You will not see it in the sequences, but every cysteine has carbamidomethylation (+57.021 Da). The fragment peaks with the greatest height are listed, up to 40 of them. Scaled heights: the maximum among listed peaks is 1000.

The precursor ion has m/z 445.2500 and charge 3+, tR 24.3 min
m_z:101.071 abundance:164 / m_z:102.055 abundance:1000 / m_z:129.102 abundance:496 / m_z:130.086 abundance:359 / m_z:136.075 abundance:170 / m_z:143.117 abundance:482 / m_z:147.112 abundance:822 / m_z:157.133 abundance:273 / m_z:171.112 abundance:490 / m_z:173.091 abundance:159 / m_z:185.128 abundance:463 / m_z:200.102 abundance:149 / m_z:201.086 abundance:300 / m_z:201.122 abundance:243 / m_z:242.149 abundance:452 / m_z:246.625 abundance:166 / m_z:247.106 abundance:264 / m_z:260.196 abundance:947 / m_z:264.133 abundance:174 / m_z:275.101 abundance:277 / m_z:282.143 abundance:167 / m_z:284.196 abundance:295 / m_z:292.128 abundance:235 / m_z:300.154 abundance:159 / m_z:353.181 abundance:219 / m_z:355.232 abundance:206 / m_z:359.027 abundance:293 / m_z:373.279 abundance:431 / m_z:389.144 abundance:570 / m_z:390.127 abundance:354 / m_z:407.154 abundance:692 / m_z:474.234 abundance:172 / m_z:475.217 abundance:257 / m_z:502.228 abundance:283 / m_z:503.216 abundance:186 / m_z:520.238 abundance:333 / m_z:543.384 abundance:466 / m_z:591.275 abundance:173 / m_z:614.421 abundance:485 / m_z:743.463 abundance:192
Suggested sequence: QYDIAEAVALLK (firm)
Modified residues: none; Chemical formula: C61H100N14O19; Mass error: -0.6 ppm; Matched intensity: 86%; Backbone bonds with an ion: 9 of 11; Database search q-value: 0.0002
Annotation: 147.11 y1 | 260.20 y2 | 373.28 y3 | 543.38 y5 | 614.42 y6 | 743.46 y7 | 292.13 b2 | 407.15 b3 | 520.24 b4 | 591.28 b5 | 129.10 y1-H2O | 130.09 y1-NH3 | 275.10 b2-NH3 | 389.14 b3-H2O | 390.13 b3-NH3 | 502.23 b4-H2O | 503.22 b4-NH3 | 101.07 a1 | 264.13 a2 | 143.12 AV-CO internal | 157.13 IA-CO internal | 171.11 AV internal | 173.09 AE-CO internal | 185.13 IA internal | 201.09 AE internal | 242.15 AVA internal | 284.20 VAL internal | 300.15 DIA internal | 355.23 AVAL internal | 102.06 immonium E | 136.08 immonium Y

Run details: The protein sample was treated with trypsin for digestion. Acquisition details: instrument Q Exactive HF, fragmentation HCD.